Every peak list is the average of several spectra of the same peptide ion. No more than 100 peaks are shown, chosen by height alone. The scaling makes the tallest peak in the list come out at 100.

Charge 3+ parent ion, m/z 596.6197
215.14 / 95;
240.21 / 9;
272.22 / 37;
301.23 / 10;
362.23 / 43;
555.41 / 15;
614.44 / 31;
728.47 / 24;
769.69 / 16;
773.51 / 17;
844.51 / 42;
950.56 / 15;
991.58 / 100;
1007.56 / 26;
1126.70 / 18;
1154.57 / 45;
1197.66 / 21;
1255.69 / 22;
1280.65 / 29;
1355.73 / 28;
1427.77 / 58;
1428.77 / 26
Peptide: DVFASATERDIYTGDK [0.90]
Calculated monoisotopic mass: 1786.8374 Da | Matched intensity: 29% | Backbone bonds with an ion: 4 of 15
Annotation: 215.14 b2, 301.23 y3-18, 362.23 b3, 950.56 y8-17, 1197.66 y10, 1355.73 y12

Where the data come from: In terms of species, the sample is from Zea mays. The fragmentation method was HCD. Low-resolution MS/MS; allow 0.5 m/z on fragment masses.